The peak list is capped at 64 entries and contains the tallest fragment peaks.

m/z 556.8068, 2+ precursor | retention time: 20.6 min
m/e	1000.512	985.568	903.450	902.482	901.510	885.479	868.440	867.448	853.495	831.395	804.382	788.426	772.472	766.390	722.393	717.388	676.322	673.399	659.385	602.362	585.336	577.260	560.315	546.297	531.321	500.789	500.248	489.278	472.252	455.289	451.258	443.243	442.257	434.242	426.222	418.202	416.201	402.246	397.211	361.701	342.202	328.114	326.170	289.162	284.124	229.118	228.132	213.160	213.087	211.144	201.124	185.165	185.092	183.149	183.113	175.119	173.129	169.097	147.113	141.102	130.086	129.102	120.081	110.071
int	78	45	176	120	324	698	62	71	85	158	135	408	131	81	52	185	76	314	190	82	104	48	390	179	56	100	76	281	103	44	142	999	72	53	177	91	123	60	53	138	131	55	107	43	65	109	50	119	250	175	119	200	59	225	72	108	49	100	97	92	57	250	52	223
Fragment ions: 175.119 y1+ +R, 531.321 y5+, 602.362 y6+ +A, 717.388 y7+ +D, 788.426 y8+ +A, 885.479 y9+ +P, 443.243 y9++, 228.132 b3+ +GAV, 585.336 y6-NH3+, 434.242 y9-H2O++, 284.124 internal PAD
Sequence: GAVPADAGSLVR [99%]
PTMs: none | Formula: C47H81N15O16 | Cleavages seen: 6 of 11 | Source protein: Chloride channel core (Amuc_0367, B2UN00) | Location: 520-531

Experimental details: Sample organism: Akkermansia muciniphila ATCC BAA-835. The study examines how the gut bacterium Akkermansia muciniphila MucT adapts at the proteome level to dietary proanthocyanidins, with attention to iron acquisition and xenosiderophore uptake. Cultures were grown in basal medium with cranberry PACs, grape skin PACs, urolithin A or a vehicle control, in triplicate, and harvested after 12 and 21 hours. Protease used: trypsin. Peptides were fragmented with HCD and the spectra were recorded on Orbitrap Exploris 480.